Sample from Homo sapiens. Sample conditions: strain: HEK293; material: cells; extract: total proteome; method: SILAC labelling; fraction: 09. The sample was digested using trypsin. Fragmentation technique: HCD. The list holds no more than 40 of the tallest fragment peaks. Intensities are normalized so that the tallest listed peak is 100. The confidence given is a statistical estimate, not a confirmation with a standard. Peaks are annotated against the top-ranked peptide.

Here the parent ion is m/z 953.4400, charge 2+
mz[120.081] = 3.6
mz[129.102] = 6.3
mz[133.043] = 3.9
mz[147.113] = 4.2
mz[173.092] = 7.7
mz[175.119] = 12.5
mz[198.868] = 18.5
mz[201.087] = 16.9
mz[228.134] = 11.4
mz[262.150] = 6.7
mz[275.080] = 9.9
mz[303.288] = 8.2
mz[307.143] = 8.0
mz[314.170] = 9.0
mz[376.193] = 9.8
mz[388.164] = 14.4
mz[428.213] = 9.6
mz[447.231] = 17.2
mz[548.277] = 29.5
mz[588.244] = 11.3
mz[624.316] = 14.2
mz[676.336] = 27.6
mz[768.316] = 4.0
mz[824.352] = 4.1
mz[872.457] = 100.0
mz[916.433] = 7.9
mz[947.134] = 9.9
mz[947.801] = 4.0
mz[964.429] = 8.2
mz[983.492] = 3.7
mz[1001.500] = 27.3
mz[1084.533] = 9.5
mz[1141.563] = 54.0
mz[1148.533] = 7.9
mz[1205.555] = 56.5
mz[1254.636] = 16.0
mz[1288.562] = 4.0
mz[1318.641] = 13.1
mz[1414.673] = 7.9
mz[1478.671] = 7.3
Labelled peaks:
y1: 175.119
y2: 262.150
y3: 376.193
y4: 447.231
y5: 548.277
y6: 676.336
y8: 872.457
y9: 1001.500
y10: 1148.533
y11: 1205.555
y12: 1318.641
y13: 1478.671
b2: 201.087
b3: 314.170
b4: 428.213
b5: 588.244
y9-H2O: 983.492
y10-CH4SO: 1084.533
y11-CH4SO: 1141.563
y12-CH4SO: 1254.636
y13-CH4SO: 1414.673
a2: 173.092
LN internal: 228.134
NC[+57.0215] internal: 275.080
LNC[+57.0215] internal: 388.164
immonium C(cam): 133.043
Candidate peptides:
1) AELNC[+57.0215]LGM[+15.9949]EPVQTANSR: secure
Molecular formula: C76H128N24O29S2
Monoisotopic mass: 1904.8720 Da
Error: -3.5 ppm
Explained intensity: 83%
Backbone bonds with an ion: 14 of 16
Source protein: Chromodomain-helicase-DNA-binding protein 8 (CHD8, Q9HCK8)
Residues: 2374-2390
Measured neutral mass: 1904.865 Da